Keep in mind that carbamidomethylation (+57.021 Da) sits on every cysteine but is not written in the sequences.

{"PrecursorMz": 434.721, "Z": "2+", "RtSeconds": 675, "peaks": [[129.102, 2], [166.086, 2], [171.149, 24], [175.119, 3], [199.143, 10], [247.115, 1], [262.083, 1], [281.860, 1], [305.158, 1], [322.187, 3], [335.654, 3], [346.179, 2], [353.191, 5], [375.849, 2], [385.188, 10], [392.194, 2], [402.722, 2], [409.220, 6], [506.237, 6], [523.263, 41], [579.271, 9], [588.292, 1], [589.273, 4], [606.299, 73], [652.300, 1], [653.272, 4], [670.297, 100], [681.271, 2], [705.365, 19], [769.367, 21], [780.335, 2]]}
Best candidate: VVM[+15.9949]NSFR - firm
Modified residues: oxidation on M3
Matched intensity: 92%
Residues the ladder does not order: none
Peak annotations:
171.149  a2
175.119  y1
199.143  b2
305.158  y2-NH3
322.187  y2
335.654  y5++
346.179  b3
353.191  y6-CH4SO++
385.188  y6++
392.194  y3-NH3
402.722  precursor-CH4SO++
409.220  y3
506.237  y4-NH3
523.263  y4
606.299  y5-CH4SO
653.272  y5-NH3
670.297  y5
705.365  y6-CH4SO
769.367  y6

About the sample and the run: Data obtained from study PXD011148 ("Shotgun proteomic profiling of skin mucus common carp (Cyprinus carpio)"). Species sampled: Cyprinus carpio. Sample details: material: skin mucus; treatment: non-exposed control; group: non-exposed control. Enzyme: trypsin. The instrument was TripleTOF 5600.